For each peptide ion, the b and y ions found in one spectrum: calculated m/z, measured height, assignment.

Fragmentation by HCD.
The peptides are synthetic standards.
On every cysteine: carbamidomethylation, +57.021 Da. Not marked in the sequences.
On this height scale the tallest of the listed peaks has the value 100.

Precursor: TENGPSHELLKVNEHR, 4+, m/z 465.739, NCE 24
1) 175.119 : 3 <y1>
2) 231.098 : 25 <b2>
3) 312.178 : 4 <y2>
4) 327.670 : 3 <y5 2+>
5) 391.717 : 2 <y6 2+>
6) 425.570 : 2 <y10 3+>
7) 441.220 : 1 <y3>
8) 448.259 : 2 <y7 2+>
9) 486.932 : 14 <y12 3+>
10) 504.801 : 4 <y8 2+>
11) 505.939 : 37 <y13 3+>
12) 543.953 : 100 <y14 3+>
13) 555.263 : 7 <y4>
14) 569.322 : 7 <y9 2+>
15) 586.968 : 15 <y15 3+>
16) 637.852 : 3 <y10 2+>
17) 654.332 : 6 <y5>
18) 681.368 : 3 <y11 2+>
19) 729.894 : 8 <y12 2+>
20) 758.405 : 4 <y13 2+>
21) 782.427 : 2 <y6>

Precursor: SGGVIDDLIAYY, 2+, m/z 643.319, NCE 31
1) 182.081 : 100 <y1>
2) 202.082 : 10 <b3>
3) 301.151 : 20 <b4>
4) 345.145 : 56 <y2>
5) 414.235 : 6 <b5>
6) 416.182 : 5 <y3>
7) 529.262 : 12 <b6>
8) 644.289 : 12 <b7>
9) 757.373 : 22 <b8>
10) 870.457 : 11 <b9>
11) 941.494 : 13 <b10>
12) 1104.557 : 4 <b11>

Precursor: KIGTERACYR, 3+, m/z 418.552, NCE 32
1) 175.119 : 11 <y1>
2) 338.182 : 2 <y2>
3) 363.179 : 4 <y5 2+>
4) 427.701 : 2 <y6 2+>
5) 478.224 : 3 <y7 2+>
6) 498.213 : 13 <y3>
7) 506.735 : 96 <y8 2+>
8) 563.277 : 100 <y9 2+>
9) 569.250 : 9 <y4>

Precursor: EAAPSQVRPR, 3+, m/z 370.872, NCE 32
1) 175.119 : 6 <y1>
2) 201.087 : 3 <b2>
3) 264.174 : 1 <y4 2+>
4) 272.172 : 7 <y2>
5) 328.204 : 5 <y5 2+>
6) 371.720 : 61 <y6 2+>
7) 420.246 : 100 <y7 2+>
8) 428.273 : 1 <y3>
9) 455.764 : 23 <y8 2+>
10) 491.283 : 4 <y9 2+>
11) 527.341 : 2 <y4>
12) 655.400 : 2 <y5>
13) 742.432 : 4 <y6>

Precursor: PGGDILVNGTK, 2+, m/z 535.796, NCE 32
1) 147.113 : 34 <y1>
2) 155.081 : 28 <b2>
3) 212.103 : 12 <b3>
4) 248.160 : 6 <y2>
5) 305.182 : 11 <y3>
6) 316.192 : 1 <y6 2+>
7) 327.130 : 55 <b4>
8) 419.225 : 31 <y4>
9) 440.214 : 20 <b5>
10) 487.269 : 1 <y10 2+>
11) 518.293 : 32 <y5>
12) 553.298 : 12 <b6>
13) 631.377 : 42 <y6>
14) 652.366 : 6 <b7>
15) 744.461 : 26 <y7>
16) 766.409 : 2 <b8>
17) 823.431 : 2 <b9>
18) 859.488 : 9 <y8>
19) 916.510 : 34 <y9>
20) 973.531 : 100 <y10>

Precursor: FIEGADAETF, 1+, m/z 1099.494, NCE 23
1) 261.160 : 4 <b2>
2) 267.134 : 2 <y2>
3) 390.202 : 5 <b3>
4) 447.224 : 6 <b4>
5) 518.261 : 13 <b5>
6) 582.241 : 6 <y5>
7) 633.288 : 32 <b6>
8) 653.278 : 4 <y6>
9) 704.325 : 47 <b7>
10) 710.299 : 16 <y7>
11) 833.368 : 100 <b8>
12) 839.342 : 31 <y8>
13) 934.415 : 79 <b9>
14) 952.426 : 4 <y9>